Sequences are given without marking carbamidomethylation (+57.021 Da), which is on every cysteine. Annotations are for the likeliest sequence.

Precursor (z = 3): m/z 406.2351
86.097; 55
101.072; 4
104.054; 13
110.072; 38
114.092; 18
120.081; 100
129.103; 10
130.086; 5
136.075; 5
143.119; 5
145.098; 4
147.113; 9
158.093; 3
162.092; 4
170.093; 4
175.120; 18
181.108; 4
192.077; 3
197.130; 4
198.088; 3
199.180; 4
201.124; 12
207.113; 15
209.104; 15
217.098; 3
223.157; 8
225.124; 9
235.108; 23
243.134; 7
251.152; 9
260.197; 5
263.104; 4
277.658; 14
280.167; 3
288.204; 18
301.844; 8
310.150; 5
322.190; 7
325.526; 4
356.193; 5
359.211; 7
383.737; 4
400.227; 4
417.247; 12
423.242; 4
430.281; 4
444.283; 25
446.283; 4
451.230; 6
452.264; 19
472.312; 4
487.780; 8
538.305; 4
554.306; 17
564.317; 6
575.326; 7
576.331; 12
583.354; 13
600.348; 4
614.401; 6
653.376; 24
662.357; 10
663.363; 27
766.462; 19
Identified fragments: 175.120 = y1 | 288.204 = y2 | 417.247 = y3 | 554.306 = y4 | 277.658 = y4++ | 653.376 = y5 | 766.462 = y6 | 383.737 = y6++ | 452.264 = y7++ | 301.844 = y7+++ | 487.780 = y8++ | 325.526 = y8+++ | 538.305 = y9++ | 243.134 = b2 | 451.230 = b4 | 564.317 = b5 | 158.093 = y1-NH3 | 225.124 = b2-H2O | 114.092 = a1 | 400.227 = parent-H2O+++ | 181.108 = int AH-CO | 209.104 = int AH | 223.157 = int HL-CO | 251.152 = int HL | 310.150 = int TAH | 322.190 = int AHL | 86.097 = immonium L/I | 110.072 = immonium H
Sequence: [Formyl]-ITAHLVHELR, probability 90%
Mods: formylation on the N-terminus; Intensity explained: 49%; Species: Homo sapiens; Stretches of unproven order: none

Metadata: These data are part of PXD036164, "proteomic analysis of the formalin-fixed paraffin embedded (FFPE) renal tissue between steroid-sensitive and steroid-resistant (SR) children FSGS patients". Biological source: Homo sapiens. Sample details: material: kidney biopsy, formalin-fixed paraffin-embedded; clinical group: focal segmental glomerulosclerosis (children). The proteins had been digested by trypsin. Acquired on Q Exactive HF with HCD.